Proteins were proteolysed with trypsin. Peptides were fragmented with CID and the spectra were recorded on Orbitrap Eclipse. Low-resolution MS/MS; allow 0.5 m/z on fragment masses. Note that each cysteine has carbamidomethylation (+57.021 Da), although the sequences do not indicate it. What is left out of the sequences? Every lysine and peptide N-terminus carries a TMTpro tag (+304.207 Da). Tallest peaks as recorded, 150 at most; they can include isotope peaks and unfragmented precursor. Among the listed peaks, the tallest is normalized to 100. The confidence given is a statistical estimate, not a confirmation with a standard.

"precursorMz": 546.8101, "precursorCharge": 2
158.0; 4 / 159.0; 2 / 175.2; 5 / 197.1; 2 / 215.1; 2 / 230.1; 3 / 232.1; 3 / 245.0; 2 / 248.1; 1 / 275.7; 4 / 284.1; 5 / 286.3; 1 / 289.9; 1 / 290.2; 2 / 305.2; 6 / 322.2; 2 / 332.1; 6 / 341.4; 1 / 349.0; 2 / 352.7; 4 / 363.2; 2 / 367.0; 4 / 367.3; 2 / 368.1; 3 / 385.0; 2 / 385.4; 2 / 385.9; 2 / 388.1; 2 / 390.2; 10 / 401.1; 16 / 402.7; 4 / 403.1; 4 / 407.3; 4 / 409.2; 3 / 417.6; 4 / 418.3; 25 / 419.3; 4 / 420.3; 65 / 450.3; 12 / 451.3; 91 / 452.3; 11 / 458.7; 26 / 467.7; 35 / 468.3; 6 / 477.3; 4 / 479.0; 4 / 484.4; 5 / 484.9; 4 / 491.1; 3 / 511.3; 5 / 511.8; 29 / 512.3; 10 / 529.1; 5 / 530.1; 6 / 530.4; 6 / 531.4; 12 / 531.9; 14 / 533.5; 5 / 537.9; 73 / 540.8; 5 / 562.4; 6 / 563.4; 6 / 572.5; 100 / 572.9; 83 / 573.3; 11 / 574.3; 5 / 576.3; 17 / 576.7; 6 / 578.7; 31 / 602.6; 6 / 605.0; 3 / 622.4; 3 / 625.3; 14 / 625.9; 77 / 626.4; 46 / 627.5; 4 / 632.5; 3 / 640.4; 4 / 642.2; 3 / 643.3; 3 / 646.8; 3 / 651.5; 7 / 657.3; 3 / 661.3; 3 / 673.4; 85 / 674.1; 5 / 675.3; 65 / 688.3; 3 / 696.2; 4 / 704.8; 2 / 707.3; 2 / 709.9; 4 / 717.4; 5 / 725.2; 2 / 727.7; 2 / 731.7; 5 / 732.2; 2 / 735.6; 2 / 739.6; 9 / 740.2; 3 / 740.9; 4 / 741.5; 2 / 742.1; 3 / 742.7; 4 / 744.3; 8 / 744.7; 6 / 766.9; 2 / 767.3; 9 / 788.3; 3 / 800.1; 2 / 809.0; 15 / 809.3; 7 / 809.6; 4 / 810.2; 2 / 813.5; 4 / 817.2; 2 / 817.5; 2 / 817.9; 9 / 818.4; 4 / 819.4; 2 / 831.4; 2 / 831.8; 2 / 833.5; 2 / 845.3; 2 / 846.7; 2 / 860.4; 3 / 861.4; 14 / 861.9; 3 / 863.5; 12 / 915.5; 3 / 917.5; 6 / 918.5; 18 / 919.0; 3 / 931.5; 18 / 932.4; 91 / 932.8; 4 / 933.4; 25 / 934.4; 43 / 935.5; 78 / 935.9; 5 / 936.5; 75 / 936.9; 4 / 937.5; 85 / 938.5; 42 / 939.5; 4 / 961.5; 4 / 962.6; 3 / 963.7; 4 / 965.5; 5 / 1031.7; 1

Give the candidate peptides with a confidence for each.
DGVVWGR - 95%

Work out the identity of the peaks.
158.0 y_1-17 | 175.2 y_1 | 232.1 y_2 | 401.1 y_3-17 | 418.3 y_3 | 419.3 y_3 isotope | 420.3 b_1 | 477.3 b_2 | 537.9 prec-18^2+ | 576.3 b_3 | 673.4 y_6 | 675.3 b_4 | 861.4 b_5 | 918.5 b_6

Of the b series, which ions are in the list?
b1, b2, b3, b4, b5 and b6.